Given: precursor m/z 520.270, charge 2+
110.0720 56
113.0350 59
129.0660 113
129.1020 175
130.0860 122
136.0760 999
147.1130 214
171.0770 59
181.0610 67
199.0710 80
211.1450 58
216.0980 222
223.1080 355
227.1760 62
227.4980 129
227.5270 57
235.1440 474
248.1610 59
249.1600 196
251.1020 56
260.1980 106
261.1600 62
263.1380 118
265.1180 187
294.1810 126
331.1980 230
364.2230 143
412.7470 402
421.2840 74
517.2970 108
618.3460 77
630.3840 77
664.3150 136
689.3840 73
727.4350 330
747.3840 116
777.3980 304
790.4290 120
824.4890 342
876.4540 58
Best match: YVLGEETTK [99%]
PTMs: none | Molecular formula: C46H74N10O17 | Calculated mass: 1038.5233 Da | Explained intensity: 42% | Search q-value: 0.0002 | From protein: Putative RNA polymerase II subunit B1 CTD phosphatase RPAP2 (RPAP2, Q8IXW5) | Species: Homo sapiens | Precursor neutral mass: 1038.525 Da | Order not shown by the fragments: Y1-V2, G4-T7
Peak labels: y1 = 147.1130, y2 = 248.1610, y6 = 664.3150, y7 = 777.3980, b2 = 263.1380, y1-H2O = 129.1020, y1-NH3 = 130.0860, y3-H2O = 331.1980, a2 = 235.1440, Y immonium = 136.0760

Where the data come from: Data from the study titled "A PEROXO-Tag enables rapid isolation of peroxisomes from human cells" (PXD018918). Source organism: Homo sapiens. The sample: strain: HEK293T; material: whole-cell lysate; extract: none (whole-cell digest); pool: Control-PEROXO and HA-PEROXO cells combined, high pH fractionated. Enzymatic digestion was performed using trypsin. Acquisition was done on Q Exactive HF-X.